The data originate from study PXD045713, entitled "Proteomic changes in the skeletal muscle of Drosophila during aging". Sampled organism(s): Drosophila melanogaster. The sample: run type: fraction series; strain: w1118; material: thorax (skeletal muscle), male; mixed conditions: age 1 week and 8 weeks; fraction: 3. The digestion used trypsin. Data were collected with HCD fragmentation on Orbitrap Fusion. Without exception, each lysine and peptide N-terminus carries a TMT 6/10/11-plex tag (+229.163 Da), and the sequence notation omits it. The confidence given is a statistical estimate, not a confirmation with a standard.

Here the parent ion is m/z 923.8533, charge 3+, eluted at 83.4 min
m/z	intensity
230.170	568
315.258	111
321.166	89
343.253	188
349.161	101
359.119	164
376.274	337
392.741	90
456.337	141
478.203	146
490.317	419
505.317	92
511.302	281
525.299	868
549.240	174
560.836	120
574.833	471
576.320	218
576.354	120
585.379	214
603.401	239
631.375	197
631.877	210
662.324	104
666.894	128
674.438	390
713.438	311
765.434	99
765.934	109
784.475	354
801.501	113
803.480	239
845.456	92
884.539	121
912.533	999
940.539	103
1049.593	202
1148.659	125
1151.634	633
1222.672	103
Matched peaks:
376.274 y1
490.317 y2
603.401 y3
674.438 y4
803.480 y5
940.539 y6
1151.634 y9
576.320 y9^2
1222.672 y10
343.253 b1
456.337 b2
585.379 b3
713.438 b4
784.475 b5
912.533 b6
1049.593 b7
525.299 b7^2
1148.659 b8
574.833 b8^2
631.375 b9^2
666.894 b10^2
765.434 b12-H2O^2
315.258 a1
884.539 a6
349.161 int(PGGH)
478.203 int(PGGHE)
549.240 int(PGGHEA)
230.170 tag ion
631.877 b9^2 isotope
765.934 b12-H2O^2 isotope
Likeliest peptide: ILEQAQHVLANTAPGGHEAINK
P(correct): 0.99
Other contenders: none
Mods: only the fixed ones
Elemental formula: C116[13C]8H203N33[15N]2O36
Calculated mass: 2768.5339 Da
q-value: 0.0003
Protein match: Muscle-specific protein 300 kDa (Msp300, M9MRD1)
Residues: 4983-5004
Observed mass: 2768.538 Da
Residues whose order the peaks leave open: N11-T12, P14-G16